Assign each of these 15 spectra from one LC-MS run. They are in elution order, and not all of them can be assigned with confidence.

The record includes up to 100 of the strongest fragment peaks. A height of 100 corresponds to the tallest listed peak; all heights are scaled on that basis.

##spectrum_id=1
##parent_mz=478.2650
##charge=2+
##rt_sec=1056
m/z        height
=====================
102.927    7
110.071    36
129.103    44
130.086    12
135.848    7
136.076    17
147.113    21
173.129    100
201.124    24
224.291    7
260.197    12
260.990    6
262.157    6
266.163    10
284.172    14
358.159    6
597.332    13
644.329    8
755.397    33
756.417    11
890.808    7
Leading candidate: SISAALEHK, probability 0.85
Identified fragments:
147.113 y1
284.172 y2
597.332 y5
755.397 y7
201.124 b2
129.103 y1-H2O
130.086 y1-NH3
266.163 y2-H2O
173.129 a2
110.071 H immonium

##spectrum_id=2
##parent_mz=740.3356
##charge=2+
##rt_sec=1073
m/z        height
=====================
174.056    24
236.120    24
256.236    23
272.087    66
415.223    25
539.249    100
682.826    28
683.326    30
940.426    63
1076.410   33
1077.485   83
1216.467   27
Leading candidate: DSSIHYDEEGTVK, probability 0.90
Identified fragments:
940.426 y8
1077.485 y9
539.249 y9 2+
682.826 y12 2+
1076.410 b9
272.087 b3-H2O
1216.467 b11-H2O
683.326 y12 2+ isotope

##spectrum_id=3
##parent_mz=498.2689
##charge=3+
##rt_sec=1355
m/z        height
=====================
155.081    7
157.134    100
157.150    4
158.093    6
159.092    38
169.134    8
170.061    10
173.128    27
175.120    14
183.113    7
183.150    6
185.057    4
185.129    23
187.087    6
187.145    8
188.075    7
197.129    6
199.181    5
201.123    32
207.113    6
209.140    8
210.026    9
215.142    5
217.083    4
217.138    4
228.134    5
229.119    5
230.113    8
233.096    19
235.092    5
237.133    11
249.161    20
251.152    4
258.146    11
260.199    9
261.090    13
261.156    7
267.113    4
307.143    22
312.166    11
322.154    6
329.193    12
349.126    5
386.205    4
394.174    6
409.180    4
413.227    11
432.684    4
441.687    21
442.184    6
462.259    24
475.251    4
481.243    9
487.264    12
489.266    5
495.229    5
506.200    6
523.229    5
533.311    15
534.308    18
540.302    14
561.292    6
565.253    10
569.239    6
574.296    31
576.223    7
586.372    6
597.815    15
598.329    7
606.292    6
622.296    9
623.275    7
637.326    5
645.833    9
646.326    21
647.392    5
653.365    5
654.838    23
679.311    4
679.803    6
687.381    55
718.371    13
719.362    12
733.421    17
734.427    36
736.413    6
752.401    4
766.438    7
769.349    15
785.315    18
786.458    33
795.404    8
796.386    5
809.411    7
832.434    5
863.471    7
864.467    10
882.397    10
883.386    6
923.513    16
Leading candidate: unknown

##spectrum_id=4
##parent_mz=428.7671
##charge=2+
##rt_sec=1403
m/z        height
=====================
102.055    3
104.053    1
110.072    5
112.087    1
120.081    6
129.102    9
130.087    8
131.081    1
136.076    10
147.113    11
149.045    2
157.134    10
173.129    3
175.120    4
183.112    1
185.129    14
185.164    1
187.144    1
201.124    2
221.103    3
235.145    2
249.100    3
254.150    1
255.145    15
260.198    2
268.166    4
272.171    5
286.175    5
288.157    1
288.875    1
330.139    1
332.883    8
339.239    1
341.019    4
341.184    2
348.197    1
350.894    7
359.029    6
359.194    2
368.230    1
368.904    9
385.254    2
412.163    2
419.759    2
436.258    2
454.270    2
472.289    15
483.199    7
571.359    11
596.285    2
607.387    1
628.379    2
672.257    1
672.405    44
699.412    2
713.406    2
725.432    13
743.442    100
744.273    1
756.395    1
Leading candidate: unknown

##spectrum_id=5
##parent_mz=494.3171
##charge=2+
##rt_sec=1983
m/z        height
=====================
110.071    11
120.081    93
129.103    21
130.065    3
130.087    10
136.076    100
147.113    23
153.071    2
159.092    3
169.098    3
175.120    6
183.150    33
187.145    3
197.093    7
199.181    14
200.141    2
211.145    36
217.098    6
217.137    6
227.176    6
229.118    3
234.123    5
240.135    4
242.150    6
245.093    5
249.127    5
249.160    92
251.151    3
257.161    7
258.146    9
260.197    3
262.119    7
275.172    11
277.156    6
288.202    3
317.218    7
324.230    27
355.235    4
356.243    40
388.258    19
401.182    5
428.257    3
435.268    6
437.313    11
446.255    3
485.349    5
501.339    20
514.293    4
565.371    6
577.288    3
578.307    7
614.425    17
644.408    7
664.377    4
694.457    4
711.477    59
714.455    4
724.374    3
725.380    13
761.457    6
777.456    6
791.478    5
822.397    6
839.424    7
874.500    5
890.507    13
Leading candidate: YIPLILQK, probability 0.95
Identified fragments:
147.113 y1
275.172 y2
388.258 y3
501.339 y4
614.425 y5
711.477 y6
356.243 y6 2+
277.156 b2
129.103 y1-H2O
130.087 y1-NH3
257.161 y2-H2O
258.146 y2-NH3
694.457 y6-NH3
249.160 a2
183.150 IP-CO internal
199.181 LI-CO internal
211.145 IP internal
227.176 LI internal
242.150 LQ internal
324.230 IPL internal
355.235 ILQ internal
437.313 IPLI internal
565.371 PLILQ internal
136.076 Y immonium

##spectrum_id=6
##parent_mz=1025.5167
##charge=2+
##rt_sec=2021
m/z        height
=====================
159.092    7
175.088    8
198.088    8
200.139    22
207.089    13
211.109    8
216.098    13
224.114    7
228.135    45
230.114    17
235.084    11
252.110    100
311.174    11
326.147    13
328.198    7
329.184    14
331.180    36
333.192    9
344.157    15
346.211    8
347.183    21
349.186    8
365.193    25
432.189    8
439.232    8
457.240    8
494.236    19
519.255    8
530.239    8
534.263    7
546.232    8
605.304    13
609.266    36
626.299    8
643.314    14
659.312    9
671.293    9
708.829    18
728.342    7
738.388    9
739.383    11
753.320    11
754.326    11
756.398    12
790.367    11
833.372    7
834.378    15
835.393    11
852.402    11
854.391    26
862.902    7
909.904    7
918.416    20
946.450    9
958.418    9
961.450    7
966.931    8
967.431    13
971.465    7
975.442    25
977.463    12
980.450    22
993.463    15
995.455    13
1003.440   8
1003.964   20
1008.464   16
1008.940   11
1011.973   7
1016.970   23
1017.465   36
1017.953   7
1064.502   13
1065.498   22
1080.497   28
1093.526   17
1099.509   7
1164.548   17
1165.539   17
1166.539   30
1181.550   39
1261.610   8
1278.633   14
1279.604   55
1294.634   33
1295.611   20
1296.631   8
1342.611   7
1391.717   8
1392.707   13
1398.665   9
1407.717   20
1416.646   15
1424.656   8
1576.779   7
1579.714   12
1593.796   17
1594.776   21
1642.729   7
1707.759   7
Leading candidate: unassigned

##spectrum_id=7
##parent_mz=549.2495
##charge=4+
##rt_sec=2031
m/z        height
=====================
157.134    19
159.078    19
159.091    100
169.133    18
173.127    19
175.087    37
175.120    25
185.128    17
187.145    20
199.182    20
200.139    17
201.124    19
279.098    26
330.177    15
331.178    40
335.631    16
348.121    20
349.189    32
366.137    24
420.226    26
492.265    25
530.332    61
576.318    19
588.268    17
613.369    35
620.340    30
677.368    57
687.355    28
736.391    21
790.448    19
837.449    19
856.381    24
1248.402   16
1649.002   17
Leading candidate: no peptide assigned

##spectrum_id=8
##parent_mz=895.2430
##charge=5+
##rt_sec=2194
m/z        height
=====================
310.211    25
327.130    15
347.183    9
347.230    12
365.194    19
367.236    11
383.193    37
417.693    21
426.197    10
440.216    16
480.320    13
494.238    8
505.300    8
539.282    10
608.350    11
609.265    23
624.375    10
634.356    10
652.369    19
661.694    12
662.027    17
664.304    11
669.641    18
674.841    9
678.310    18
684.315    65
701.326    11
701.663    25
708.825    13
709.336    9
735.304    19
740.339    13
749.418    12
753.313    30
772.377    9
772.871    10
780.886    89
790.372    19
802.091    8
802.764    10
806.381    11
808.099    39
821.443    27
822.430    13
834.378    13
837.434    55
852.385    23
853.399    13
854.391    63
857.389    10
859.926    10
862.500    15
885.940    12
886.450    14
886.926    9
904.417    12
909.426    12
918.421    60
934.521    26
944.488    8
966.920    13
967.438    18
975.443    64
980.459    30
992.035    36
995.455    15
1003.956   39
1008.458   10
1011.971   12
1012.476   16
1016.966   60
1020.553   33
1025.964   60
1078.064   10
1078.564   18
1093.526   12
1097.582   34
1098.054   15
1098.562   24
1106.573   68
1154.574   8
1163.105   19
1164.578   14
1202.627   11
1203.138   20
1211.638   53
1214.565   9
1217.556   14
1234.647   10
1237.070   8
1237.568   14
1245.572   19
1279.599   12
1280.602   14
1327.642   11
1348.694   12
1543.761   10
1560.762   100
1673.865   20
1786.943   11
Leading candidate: not identified

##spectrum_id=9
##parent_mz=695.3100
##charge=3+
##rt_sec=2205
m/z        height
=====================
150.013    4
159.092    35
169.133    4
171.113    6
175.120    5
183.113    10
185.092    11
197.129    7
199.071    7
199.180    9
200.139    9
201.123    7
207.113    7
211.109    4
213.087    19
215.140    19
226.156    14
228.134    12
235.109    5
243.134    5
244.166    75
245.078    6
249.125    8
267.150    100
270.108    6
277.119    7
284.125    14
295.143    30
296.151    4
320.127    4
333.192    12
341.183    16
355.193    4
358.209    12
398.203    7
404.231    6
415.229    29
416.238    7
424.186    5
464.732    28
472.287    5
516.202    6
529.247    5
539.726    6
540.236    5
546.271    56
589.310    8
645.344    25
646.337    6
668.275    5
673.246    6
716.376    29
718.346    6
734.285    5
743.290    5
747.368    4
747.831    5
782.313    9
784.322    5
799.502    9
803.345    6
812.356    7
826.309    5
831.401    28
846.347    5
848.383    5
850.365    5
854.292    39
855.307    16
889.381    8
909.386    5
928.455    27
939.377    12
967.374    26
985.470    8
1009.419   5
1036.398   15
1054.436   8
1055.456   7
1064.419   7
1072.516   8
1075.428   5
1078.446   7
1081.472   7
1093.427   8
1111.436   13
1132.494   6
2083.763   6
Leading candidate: unknown

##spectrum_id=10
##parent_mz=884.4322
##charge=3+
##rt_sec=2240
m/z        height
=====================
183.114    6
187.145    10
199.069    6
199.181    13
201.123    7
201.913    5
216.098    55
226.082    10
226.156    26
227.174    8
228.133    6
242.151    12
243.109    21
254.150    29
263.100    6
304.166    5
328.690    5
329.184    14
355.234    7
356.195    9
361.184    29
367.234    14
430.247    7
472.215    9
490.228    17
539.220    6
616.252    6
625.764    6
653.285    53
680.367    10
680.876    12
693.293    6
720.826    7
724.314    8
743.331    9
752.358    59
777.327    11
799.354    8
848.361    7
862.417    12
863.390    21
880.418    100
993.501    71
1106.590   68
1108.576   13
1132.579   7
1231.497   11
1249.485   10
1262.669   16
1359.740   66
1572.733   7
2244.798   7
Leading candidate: unidentified

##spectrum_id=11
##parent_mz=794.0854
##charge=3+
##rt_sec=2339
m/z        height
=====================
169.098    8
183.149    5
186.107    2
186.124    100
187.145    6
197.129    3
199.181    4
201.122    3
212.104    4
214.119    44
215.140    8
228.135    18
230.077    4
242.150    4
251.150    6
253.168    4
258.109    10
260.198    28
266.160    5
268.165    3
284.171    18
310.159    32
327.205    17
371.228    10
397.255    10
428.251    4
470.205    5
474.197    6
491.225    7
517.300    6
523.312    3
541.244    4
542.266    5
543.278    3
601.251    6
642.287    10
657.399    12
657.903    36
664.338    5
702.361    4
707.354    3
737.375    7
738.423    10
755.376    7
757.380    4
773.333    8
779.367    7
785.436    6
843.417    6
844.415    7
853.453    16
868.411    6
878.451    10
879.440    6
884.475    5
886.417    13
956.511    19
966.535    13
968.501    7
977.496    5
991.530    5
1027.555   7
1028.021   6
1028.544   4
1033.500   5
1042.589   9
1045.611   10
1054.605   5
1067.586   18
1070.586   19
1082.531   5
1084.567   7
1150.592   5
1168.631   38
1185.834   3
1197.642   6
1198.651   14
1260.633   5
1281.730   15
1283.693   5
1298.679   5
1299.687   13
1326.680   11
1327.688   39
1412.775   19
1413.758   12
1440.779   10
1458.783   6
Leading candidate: not identified

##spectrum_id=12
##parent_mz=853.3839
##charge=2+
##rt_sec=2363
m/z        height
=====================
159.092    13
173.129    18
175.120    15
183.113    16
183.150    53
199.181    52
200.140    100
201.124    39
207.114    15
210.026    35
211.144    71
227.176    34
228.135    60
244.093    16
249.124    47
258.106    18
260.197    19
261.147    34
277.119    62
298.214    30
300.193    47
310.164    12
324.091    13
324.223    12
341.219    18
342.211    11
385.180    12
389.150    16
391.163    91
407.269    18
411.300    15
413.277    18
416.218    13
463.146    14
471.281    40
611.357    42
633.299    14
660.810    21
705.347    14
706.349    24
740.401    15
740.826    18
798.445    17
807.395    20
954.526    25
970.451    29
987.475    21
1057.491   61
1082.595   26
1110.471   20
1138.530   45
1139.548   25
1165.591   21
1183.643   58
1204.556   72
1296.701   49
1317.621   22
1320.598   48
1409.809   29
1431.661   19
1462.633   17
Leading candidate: unknown

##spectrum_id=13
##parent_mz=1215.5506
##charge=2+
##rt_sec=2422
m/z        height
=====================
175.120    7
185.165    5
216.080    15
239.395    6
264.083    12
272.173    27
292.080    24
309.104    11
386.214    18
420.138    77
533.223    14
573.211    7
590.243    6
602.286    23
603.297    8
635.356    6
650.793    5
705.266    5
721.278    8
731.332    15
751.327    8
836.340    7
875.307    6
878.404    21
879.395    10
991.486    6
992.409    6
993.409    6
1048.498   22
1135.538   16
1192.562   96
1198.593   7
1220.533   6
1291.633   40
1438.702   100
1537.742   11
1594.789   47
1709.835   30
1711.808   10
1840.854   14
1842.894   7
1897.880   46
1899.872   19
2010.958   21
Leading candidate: no reliable match

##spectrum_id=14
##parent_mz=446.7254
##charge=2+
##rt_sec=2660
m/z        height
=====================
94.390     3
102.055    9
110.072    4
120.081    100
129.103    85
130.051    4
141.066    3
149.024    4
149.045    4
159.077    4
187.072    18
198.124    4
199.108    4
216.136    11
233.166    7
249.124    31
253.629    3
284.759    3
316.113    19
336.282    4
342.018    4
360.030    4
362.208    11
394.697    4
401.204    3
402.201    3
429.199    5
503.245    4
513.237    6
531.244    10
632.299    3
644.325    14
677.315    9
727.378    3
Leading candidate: no peptide assigned

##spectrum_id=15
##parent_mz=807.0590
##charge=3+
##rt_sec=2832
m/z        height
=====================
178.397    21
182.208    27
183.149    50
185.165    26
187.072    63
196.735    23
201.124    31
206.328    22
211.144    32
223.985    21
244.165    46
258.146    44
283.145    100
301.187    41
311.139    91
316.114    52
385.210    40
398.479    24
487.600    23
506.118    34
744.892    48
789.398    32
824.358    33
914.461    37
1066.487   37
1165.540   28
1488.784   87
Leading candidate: no peptide assigned

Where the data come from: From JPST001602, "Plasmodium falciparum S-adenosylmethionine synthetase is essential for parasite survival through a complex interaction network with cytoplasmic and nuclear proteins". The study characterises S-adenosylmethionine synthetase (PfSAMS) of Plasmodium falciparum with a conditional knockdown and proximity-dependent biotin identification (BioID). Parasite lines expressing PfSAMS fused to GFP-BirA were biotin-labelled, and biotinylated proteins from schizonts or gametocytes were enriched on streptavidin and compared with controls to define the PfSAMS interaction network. Sample conditions: organism: Plasmodium falciparum; strain: NF54; extract: streptavidin pull-down of biotinylated proteins; method: nanoLC-MS/MS Orbitrap Exploris 480 DDA positive mode. The proteins were cleaved with trypsin. For these spectra the fragmentation method was HCD.